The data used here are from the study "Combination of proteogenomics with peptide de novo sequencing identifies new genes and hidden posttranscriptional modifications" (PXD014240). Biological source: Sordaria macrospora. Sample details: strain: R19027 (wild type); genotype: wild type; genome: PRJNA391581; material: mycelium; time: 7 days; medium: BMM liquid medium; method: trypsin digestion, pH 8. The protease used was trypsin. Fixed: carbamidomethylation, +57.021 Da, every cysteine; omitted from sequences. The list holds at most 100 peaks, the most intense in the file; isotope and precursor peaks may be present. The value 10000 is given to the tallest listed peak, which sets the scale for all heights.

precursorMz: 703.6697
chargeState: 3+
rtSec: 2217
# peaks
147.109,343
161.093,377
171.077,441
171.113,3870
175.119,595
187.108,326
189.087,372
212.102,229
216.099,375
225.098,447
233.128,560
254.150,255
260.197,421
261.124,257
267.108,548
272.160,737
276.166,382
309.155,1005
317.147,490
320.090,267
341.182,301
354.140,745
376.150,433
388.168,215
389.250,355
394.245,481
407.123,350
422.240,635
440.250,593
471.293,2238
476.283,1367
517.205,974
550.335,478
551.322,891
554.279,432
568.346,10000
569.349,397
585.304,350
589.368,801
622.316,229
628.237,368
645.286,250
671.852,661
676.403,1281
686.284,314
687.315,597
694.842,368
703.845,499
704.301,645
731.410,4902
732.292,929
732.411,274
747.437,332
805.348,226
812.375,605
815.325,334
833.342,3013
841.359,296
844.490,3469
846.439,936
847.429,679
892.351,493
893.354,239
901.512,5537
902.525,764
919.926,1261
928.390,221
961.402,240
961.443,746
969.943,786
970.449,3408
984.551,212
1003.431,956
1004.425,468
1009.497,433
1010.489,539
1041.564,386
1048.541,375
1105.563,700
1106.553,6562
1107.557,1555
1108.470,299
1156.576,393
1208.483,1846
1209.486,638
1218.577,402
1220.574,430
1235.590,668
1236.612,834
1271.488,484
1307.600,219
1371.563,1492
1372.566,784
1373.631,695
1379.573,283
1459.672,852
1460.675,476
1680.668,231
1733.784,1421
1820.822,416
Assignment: AVTSQYSHEPYDYPPNIK (99%)
Modifications: none
Theoretical neutral mass: 2107.9851 Da
Precursor mass error: +1.0 ppm
Matched intensity: 51%
Cleavages seen: 11 of 17
Protein's organism: Sordaria macrospora
Specificity: one end was not made by the enzyme
Peak annotations:
260.20 y2
471.29 y4
568.35 y5
731.41 y6
846.44 y7
1009.50 y8
1106.55 y9
1235.59 y10
1459.67 y12
969.94 y16^2+
171.11 b2
272.16 b3
551.32 y5-17
276.17 y5-17^2+
1218.58 y10-17
1733.78 y14-17
1820.82 y15-17
961.44 y16-17^2+
1010.49 y17-18^2+
254.15 b3-18
341.18 b4-18
161.09 int(TS-28)
171.08 int(TS-18)
189.09 int(TS)
212.10 int(PN)
216.10 int(SQ)
225.10 int(SH)
233.13 int(PY-28)
261.12 int(PY)
267.11 int(HE)
309.16 int(PPN)
317.15 int(TSQ)
354.14 int(SHE)
376.15 int(PYD)
422.24 int(PPNI)
517.21 int(YSHE)
569.35 y5 isotope
732.41 y6 isotope
1107.56 y9 isotope
1460.68 y12 isotope